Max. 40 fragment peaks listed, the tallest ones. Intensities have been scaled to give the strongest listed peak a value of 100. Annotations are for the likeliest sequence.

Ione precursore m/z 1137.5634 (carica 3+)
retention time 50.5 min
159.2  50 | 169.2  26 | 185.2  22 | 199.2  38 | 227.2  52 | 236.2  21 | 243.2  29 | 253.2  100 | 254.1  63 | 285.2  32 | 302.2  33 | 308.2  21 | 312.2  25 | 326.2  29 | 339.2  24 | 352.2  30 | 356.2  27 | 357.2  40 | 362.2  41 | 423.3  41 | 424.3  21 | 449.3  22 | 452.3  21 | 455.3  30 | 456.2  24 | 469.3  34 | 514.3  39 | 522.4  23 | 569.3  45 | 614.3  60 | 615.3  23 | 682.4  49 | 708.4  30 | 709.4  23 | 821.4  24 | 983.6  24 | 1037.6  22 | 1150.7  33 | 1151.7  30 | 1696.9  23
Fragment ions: y3+ +PVF at 362.2, y5+ +HD at 614.3, y6++ +V at 357.2, b2+ +LL at 227.2, b5+ +GNA at 469.3, b10+ at 1037.6, b11+ +I at 1150.7, b5-NH3+ at 452.3, a2+ at 199.2, imm. W at 159.2, y5+ 13C at 615.3, b11+ 13C at 1151.7
Peptide call: LLGNAPEVENIWDYTPSSLELGEVAVHDPVF
Confidence: 60%
Neutral mass: 3409.668 Da

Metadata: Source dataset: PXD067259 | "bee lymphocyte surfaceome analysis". The sample comes from Apis mellifera. The study maps the cell surface proteome (surfaceome) of honey bee hemocytes to catalogue proteins that mediate immune cell interactions. Hemocytes were shaved with trypsin to release surface peptides, which were analysed by shotgun proteomics alongside transcriptomics. Digestion was done with trypsin. The fragmentation method was HCD, and the measurements were made on Orbitrap Exploris 240. Fragment masses are of low resolution, good to about 0.5 m/z.